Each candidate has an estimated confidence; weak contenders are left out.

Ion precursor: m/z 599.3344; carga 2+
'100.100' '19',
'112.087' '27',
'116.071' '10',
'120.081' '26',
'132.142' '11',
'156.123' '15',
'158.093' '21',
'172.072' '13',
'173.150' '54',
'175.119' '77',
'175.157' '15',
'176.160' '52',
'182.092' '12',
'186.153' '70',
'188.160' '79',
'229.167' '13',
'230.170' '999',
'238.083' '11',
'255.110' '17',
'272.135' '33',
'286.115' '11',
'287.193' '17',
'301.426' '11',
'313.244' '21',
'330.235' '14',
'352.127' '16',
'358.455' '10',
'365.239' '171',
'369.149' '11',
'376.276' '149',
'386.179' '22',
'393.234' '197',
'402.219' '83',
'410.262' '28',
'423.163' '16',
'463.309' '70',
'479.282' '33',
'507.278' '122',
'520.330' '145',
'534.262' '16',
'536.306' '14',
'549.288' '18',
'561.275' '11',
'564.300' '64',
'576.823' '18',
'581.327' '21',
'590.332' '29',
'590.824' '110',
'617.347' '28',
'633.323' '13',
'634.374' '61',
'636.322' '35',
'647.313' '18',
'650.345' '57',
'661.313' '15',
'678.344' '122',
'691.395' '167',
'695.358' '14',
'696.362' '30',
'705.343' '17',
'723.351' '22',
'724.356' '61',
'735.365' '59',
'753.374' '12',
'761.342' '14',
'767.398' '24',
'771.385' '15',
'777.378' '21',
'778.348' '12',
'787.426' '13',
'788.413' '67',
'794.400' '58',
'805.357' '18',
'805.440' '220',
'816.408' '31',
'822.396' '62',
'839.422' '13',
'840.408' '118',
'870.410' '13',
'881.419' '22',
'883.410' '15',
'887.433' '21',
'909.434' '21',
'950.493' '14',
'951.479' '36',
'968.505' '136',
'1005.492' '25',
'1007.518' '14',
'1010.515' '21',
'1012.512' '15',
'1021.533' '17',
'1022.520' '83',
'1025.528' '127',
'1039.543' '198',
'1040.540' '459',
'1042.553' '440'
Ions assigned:
mz,ion
230.170,tag ion
805.440,y6+
393.234,b1+
365.239,a1+
691.395,y5+
376.276,y1+
520.330,y3+
678.344,b4+
507.278,b2+
590.824,precursor-NH3++
463.309,y2+
788.413,y6-NH3+
564.300,b3+
822.396,b6+
634.374,y4+
735.365,b5+
794.400,a6+
650.345,a4+
479.282,a2+
590.332,precursor-H2O++
617.347,y4-NH3+
661.313,b4-NH3+
536.306,a3+
787.426,y6-H2O+
286.115,internal NGN
Match: [+229.1629]-YNGNGSK[+229.1629]
Certainty: very high, 99%
PTMs: a TMT 6/10/11-plex tag on the N-terminus and a TMT 6/10/11-plex tag on K7 | Calculated monoisotopic mass: 1196.6555 Da | Precursor mass error: -1.1 ppm | Cleavages seen: 6 of 6 | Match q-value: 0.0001 | Protein: Superkiller complex protein 8 (SKIC8, Q9GZS3) | Measured neutral mass: 1196.654 Da

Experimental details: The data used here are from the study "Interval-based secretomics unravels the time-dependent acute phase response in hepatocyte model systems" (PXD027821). Source species: Homo sapiens. The sample: material: secretome (cell culture supernatant). The digesting enzyme was trypsin. The measurements were made on Q Exactive.